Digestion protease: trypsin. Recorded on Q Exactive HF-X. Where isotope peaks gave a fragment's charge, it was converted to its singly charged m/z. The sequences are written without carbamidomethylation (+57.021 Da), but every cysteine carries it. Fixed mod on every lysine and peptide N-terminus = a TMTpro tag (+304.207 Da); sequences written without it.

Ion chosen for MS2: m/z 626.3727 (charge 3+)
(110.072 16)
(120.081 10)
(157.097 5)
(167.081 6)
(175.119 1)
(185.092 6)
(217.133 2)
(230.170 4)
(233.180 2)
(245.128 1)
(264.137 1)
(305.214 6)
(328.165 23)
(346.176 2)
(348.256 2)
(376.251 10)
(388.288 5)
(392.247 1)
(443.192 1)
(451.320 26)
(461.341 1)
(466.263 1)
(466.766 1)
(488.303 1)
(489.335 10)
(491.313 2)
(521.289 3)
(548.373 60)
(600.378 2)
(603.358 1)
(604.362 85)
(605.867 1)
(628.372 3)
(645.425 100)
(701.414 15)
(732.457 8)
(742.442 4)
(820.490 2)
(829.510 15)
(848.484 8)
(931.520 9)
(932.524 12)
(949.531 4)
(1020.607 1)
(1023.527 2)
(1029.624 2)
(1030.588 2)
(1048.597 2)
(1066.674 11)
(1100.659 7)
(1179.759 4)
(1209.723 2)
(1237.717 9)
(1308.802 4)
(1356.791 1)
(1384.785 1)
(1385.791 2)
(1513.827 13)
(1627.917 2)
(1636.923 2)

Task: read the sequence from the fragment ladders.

With m/z 626.3727 and charge 3+, the precursor has a neutral mass of 1876.096 Da.

y-ion series, C-terminus onward, starting at 19.018 (water plus a proton):
y1 451.320: +432.302 = K(+304.21)
y2 548.373: +97.053 = P
y3 645.425: +97.052 = P
y4 732.457: +87.032 = S
y5 829.510: +97.053 = P
y7 1029.624: +200.114 = perhaps L/I + S, or T + V (order unknown)
Last y -> MH+ (whole peptide): 847.48 = an unresolved gap

b fragments, read from the N-terminus, starting with one proton (1.007):
b1 376.251: +375.244 = A with the terminal +304.21
b2 489.335: +113.084 = L/I
b3 604.362: +115.027 = D
b4 701.414: +97.052 = P
b5 848.484: +147.070 = F
b6 949.531: +101.047 = T
b7 1048.597: +99.066 = V

The peptide assignment is ALDPFTVPSPPK, for which the calculated mass is 1876.096 Da. These steps cannot tell L from I.

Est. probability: 0.99
Peak labels:
645.43  y3
604.36  b3
548.37  y2
451.32  y1
328.17  PFT-18 internal
701.41  b4
829.51  y5
489.34  b2
376.25  b1
120.08  imm F
931.52  b6-18
732.46  y4
848.48  b5
185.09  PS internal
167.08  PS-18 internal
305.21  cleaved tag
157.10  PS-28 internal
949.53  b6
628.37  y9-18^2
1030.59  b7-18
217.13  PF-28 internal
820.49  a5
1048.60  b7
348.26  a1
1029.62  y7
346.18  PFT internal
1020.61  a7
461.34  a2
245.13  PF internal